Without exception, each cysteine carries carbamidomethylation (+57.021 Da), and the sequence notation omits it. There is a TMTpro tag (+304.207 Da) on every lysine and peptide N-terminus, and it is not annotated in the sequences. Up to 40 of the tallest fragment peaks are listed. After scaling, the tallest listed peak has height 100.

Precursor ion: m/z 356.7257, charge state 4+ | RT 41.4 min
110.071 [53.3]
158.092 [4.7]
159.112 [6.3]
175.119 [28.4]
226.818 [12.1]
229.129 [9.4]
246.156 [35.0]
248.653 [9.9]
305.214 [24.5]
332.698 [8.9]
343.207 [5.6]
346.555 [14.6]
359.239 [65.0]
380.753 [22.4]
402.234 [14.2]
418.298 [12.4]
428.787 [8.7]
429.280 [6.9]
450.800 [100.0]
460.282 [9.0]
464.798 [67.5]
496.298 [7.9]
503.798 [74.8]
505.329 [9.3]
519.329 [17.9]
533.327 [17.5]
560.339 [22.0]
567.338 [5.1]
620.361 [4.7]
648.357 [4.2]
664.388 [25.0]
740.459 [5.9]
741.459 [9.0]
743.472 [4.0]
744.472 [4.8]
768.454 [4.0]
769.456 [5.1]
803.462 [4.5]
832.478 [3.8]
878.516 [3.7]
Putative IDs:
* LSVRPAHLAR (prob. 99%)
PTMs: only the fixed ones | Elemental formula: C57[13C]7H111N19[15N]2O15 | Bonds covered: 8 of 9 | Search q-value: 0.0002 | Observed mass: 1422.874 Da
Matched peaks:
110.071 [53.3] = H immonium
158.092 [4.7] = y1-17
159.112 [6.3] = none
175.119 [28.4] = y1
226.818 [12.1] = none
229.129 [9.4] = y2-17
246.156 [35.0] = y2
248.653 [9.9] = y4^2
305.214 [24.5] = intact tag
332.698 [8.9] = y6^2
343.207 [5.6] = SVR internal
346.555 [14.6] = none
359.239 [65.0] = y3
380.753 [22.4] = b4^2
402.234 [14.2] = y7-17^2
418.298 [12.4] = b1
428.787 [8.7] = none
429.280 [6.9] = b5^2
450.800 [100.0] = none
460.282 [9.0] = y8^2
464.798 [67.5] = b6^2
496.298 [7.9] = y4
503.798 [74.8] = y9^2
505.329 [9.3] = b2
519.329 [17.9] = none
533.327 [17.5] = b7^2
560.339 [22.0] = none
567.338 [5.1] = y5
620.361 [4.7] = none
648.357 [4.2] = none
664.388 [25.0] = y6
740.459 [5.9] = none
741.459 [9.0] = none
743.472 [4.0] = b4-17
744.472 [4.8] = none
768.454 [4.0] = none
769.456 [5.1] = none
803.462 [4.5] = y7-17
832.478 [3.8] = none
878.516 [3.7] = none

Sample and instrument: enzyme=trypsin. The mass spectrometer used for acquisition was Orbitrap Fusion Lumos.